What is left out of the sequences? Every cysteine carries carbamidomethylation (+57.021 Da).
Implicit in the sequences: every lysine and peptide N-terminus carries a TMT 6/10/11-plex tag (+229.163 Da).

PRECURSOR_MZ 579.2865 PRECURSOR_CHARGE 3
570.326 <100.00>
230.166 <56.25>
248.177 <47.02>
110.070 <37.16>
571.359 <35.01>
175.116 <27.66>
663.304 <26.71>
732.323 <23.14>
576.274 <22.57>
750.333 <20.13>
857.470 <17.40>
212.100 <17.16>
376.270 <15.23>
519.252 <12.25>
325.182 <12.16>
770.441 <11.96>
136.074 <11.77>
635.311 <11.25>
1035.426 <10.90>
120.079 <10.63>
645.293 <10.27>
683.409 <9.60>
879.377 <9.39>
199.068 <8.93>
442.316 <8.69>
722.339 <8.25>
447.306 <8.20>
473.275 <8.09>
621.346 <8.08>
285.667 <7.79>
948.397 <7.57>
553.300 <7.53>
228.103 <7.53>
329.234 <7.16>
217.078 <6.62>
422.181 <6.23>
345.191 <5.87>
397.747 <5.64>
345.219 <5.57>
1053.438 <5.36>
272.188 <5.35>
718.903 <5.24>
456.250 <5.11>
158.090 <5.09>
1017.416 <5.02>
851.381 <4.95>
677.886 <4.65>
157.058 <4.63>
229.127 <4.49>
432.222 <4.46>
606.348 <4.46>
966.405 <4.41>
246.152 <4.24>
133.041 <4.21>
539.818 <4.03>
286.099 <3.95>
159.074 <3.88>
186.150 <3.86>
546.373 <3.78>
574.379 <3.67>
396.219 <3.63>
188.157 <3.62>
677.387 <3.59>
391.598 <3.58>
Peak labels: 175.116 = y1 +R | 246.152 = y2 +A | 473.275 = y4 +NL | 570.326 = y5 +P | 285.667 = y5 2+ | 683.409 = y6 +L | 770.441 = y7 +S | 857.470 = y8 +S | 345.191 = b1 +N(deam) | 432.222 = b2 +S | 519.252 = b3 +S | 576.274 = b4 +G | 663.304 = b5 +S | 750.333 = b6 +S | 879.377 = b7 +E | 966.405 = b8 +S | 1053.438 = b9 +S | 158.090 = y1-NH3 | 229.127 = y2-NH3 | 456.250 = y4-NH3 | 553.300 = y5-NH3 | 645.293 = b5-H2O | 732.323 = b6-H2O | 948.397 = b8-H2O | 1035.426 = b9-H2O | 635.311 = a5 | 722.339 = a6 | 851.381 = a7 | 199.068 = internal-SE-H2O | 212.100 = internal-PN | 217.078 = internal-SE | 325.182 = internal-LPN | 396.219 = internal-PNLA | 230.166 = intact tag
Putative peptide: N(deam)SSGSSESSLPNLAR
Posterior probability: 99%
Modifications: deamidation on N1
Molecular formula: C67[13C]4H119N20[15N]O29
Mass error: -12.1 ppm
Explained intensity: 64%
Backbone bonds with an ion: 13 of 14
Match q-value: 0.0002
From protein: AP2-associated protein kinase 1 (Aak1, Q3UHJ0)
Organism: Mus musculus

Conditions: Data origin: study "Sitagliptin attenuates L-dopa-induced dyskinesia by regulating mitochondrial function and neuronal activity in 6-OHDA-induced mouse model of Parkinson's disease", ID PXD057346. Sample: Mus musculus. Sample conditions: run type: fraction series; material: striatum; mixed conditions: vehicle + L-dopa and sitagliptin + L-dopa; fraction: fraction 01. Digestion protease: trypsin. The peptide ions were fragmented by HCD; the mass spectrometer was Orbitrap Exploris 240.